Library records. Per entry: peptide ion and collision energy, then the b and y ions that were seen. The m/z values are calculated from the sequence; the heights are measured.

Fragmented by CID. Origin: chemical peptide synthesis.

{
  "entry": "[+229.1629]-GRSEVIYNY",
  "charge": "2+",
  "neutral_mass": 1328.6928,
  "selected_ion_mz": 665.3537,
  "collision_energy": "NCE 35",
  "peaks": [[296.124,99,"y2"],[330.187,209,"b4^2"],[379.722,165,"b5^2"],[436.264,363,"b6^2"],[443.293,33,"b2"],[459.187,66,"y3"],[517.795,648,"b7^2"],[522.261,33,"y8^2"],[530.325,55,"b3"],[574.817,1000,"b8^2"],[659.367,33,"b4"],[758.436,187,"b5"],[871.520,472,"b6"],[1034.583,319,"b7"],[1148.626,55,"b8"]]
}

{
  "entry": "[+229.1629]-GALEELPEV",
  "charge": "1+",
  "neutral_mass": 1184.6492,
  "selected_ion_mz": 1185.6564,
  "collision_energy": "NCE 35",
  "peaks": [[358.229,20,"b2"],[471.313,60,"b3"],[600.355,190,"b4"],[729.398,800,"b5"],[842.482,1000,"b6"],[939.535,30,"b7"],[1068.578,160,"b8"]]
}

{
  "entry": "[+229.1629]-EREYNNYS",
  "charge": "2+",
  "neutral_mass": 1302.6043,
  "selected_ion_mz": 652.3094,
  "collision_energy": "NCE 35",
  "peaks": [[269.113,30,"y2"],[359.213,60,"b1"],[404.214,20,"b4^2"],[461.235,100,"b5^2"],[473.207,50,"y7^2"],[515.314,40,"b2"],[518.256,1000,"b6^2"],[599.788,520,"b7^2"],[644.357,190,"b3"],[807.420,30,"b4"],[921.463,60,"b5"],[945.406,70,"y7"],[1035.506,150,"b6"]]
}